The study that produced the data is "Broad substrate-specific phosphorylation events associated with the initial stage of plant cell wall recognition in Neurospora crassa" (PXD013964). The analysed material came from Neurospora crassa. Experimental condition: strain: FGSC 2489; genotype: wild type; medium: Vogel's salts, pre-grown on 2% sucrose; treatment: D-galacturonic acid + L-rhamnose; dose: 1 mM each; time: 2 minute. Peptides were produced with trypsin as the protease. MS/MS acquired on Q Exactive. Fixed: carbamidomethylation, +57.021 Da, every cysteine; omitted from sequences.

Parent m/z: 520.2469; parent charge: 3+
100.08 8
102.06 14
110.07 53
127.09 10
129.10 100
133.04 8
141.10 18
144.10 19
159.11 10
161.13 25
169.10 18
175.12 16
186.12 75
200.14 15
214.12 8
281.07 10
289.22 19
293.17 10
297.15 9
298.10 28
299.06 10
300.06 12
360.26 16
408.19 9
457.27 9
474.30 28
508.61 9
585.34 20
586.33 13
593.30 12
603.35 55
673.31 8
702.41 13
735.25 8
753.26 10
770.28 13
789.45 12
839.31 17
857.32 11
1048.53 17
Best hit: NVCHGSDSVENAK(me)K
Assignment confidence: low, 50%
Alternative assignments: NVCHGSDSVENAKK(me) - low, 40%
Localization is not certain.
Species: Neurospora crassa | Observed mass: 1557.719 Da
Interpreted peaks for the first candidate:
102.06	Imm-E
110.07	Imm-H
129.10	y1-H2O
133.04	Imm-C(cam)
186.12	a2
214.12	b2
289.22	y2
293.17	y5-H2O^2+
298.10	internal CH
360.26	y3
457.27	y4-NH3
474.30	y4
585.34	y5-H2O
586.33	y5-NH3
593.30	y11^2+
603.35	y5
673.31	y12^2+
702.41	y6
753.26	b7-NH3
770.28	b7
789.45	y7
839.31	b8-H2O
857.32	b8
1048.53	y10